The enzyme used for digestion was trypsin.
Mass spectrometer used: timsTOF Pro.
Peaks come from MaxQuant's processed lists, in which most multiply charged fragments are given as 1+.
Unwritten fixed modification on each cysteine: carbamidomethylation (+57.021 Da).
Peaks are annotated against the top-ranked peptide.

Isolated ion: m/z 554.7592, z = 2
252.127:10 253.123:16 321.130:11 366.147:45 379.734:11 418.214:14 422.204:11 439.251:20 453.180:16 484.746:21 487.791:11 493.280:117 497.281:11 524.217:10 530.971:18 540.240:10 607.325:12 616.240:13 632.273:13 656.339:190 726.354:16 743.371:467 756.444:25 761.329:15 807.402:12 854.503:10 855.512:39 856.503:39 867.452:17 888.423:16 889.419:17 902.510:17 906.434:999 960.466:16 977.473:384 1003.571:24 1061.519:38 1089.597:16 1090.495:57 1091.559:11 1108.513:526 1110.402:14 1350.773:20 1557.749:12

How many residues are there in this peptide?
9 residues in total.

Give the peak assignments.
366.147 b3+ | 453.180 b4+ | 493.280 y4+ | 616.240 b5+ | 656.339 y5+ | 743.371 y6+ | 888.423 y7-H2O+ | 889.419 y7-H2O+ 13C | 906.434 y7+ | 977.473 y8+ | 1108.513 parent+

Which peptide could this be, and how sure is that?
* MAYSYFQAK [near certain, 99%]

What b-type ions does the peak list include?
b3, b4 and b5.